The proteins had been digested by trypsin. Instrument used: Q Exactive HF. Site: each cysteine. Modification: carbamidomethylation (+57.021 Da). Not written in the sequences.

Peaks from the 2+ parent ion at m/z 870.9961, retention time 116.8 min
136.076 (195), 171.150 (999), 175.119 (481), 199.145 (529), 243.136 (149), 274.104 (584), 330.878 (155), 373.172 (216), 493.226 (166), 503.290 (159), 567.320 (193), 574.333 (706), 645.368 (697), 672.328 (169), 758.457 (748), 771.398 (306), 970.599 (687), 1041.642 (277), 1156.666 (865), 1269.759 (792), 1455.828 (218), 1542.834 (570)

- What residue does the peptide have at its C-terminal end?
  Arginine, R.

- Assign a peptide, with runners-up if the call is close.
  VVSGELDAVILAAAGLSR
Match confidence: 99%
Close rivals: none

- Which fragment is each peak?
  y1 175.119; y5 503.290; y6 574.333; y7 645.368; y8 758.457; y10 970.599; y11 1041.642; y12 1156.666; y13 1269.759; y15 1455.828; y16 1542.834; b2 199.145; b8 771.398; b6-H2O 567.320; a2 171.150; internal-EL 243.136; internal-SGE 274.104; internal-VSGE 373.172

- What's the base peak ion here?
  m/z 171.150 is assigned as a2, that is, the first 2 residues (VV), charge 1+, minus CO.

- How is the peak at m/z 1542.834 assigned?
  Peak m/z 1542.834 -> y16: the last 16 residues (SGELDAVILAAAGLSR), charge 1+.

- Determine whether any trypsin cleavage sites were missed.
  The peptide contains none.

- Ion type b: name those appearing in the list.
  b2 and b8.